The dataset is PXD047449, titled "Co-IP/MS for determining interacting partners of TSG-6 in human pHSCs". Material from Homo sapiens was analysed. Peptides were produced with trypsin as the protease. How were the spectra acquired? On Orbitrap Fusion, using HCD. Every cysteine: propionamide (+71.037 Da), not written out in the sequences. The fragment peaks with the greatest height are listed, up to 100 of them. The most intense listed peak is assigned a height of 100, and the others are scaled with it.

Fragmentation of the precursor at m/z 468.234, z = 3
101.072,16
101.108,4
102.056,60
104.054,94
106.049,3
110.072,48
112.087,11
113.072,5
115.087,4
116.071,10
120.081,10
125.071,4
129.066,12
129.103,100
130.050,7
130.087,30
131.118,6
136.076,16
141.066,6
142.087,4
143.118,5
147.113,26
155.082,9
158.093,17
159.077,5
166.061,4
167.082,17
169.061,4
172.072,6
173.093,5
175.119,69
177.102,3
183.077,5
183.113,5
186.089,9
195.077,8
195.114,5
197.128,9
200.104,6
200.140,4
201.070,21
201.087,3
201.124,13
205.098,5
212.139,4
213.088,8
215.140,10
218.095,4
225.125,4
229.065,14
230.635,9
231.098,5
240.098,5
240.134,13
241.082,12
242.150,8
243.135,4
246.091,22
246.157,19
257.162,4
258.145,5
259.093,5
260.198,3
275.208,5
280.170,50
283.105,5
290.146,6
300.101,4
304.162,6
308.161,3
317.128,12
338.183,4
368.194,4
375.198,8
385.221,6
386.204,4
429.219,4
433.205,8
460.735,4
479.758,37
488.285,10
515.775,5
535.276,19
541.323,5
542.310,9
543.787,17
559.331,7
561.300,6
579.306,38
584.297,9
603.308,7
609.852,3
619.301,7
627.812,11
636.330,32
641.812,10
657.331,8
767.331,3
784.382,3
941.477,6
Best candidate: MNAQGNLDLRDR
Assignment confidence: high, 99%
Could also be: none
Elemental formula: C55H95N21O20S
Share of listed intensity explained: 41%
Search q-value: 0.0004
Species: Homo sapiens
Observed mass: 1401.680 Da
Residues whose order the peaks leave open: G5-D8, L9-R10
Labelled peaks:
Q immonium	101.072
M immonium	104.054
R-NH3 immonium	112.087
y1-NH3	158.093
y1	175.119
a2	218.095
b2-NH3	229.065
b2	246.091
y4++	280.170
y2	290.146
b3-NH3	300.101
b3	317.128
y6-H2O++	385.221
y3-NH3	429.219
y8++	479.758
y9-NH3++	535.276
y4-H2O	541.323
y4-NH3	542.310
y9++	543.787
y4	559.331
y10++	579.306
y11-NH3++	627.812
y11++	636.330
y5-NH3	657.331
y8-NH3	941.477